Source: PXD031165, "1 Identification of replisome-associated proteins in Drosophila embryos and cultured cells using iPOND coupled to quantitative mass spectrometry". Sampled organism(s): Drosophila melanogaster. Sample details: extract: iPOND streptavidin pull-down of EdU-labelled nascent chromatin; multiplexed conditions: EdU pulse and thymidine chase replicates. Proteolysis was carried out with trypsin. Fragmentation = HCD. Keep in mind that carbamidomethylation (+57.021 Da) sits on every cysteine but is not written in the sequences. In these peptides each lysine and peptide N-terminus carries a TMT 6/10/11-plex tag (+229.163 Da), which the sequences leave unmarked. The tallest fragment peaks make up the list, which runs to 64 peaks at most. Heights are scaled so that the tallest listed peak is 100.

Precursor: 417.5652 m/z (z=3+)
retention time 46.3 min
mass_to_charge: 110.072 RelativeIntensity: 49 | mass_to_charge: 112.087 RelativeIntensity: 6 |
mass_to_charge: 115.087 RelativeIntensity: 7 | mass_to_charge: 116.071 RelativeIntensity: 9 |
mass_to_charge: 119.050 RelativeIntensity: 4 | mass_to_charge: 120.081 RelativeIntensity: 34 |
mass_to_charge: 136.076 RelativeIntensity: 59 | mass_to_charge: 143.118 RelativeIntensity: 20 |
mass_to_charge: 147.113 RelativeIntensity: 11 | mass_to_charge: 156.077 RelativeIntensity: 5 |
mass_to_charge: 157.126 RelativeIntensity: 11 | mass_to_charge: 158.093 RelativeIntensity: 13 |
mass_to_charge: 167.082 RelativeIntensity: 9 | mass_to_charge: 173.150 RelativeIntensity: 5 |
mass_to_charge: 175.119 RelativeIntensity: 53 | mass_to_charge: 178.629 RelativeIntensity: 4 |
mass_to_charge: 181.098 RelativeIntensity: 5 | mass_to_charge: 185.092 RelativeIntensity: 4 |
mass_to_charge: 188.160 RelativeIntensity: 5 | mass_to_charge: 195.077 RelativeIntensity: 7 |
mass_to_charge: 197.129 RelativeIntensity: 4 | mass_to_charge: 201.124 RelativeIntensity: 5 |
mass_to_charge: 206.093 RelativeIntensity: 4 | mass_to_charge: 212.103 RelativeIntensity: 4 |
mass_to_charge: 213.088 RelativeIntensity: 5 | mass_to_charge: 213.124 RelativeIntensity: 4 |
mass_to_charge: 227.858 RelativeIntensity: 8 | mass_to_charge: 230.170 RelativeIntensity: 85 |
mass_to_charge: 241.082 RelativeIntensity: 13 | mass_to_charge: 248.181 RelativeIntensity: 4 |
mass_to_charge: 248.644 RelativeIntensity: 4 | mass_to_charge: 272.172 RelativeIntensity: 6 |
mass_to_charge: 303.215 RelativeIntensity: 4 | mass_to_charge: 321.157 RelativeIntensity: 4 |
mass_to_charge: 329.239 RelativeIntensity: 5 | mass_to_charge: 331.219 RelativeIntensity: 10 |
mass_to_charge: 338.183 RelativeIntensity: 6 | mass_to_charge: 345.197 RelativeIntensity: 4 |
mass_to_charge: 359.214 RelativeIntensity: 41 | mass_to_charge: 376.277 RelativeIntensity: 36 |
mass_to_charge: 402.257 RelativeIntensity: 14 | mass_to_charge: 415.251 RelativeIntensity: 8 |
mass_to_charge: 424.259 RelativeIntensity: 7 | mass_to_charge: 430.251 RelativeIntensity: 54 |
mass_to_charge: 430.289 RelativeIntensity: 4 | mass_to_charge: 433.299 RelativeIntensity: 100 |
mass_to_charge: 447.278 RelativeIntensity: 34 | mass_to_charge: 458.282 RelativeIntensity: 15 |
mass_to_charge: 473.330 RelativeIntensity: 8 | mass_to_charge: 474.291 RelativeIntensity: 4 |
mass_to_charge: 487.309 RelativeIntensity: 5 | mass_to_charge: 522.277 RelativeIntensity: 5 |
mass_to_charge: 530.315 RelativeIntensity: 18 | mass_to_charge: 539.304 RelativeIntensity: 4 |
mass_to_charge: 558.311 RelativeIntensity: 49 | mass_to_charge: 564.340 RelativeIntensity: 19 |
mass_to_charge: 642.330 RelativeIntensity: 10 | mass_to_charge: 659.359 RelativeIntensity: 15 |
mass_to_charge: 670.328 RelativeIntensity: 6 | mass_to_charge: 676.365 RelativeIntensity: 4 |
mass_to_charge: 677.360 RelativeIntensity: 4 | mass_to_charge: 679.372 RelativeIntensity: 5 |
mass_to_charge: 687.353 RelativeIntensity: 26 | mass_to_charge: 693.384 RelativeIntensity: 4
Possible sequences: {"EAQEMGK": "confident"}
Mass error: -0.4 ppm | Bonds covered: 6 of 6 | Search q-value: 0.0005 | Neutral mass: 1249.674 Da | Residues the ladder does not order: none
Identified fragments: cleaved tag 230.170; a1 331.219; b1 359.214; y1 376.277; a2 402.257; b2 430.251; y2 433.299; a3 530.315; b3 558.311; y3 564.340; a4 659.359; b4-NH3 670.328; b4 687.353; y4 693.384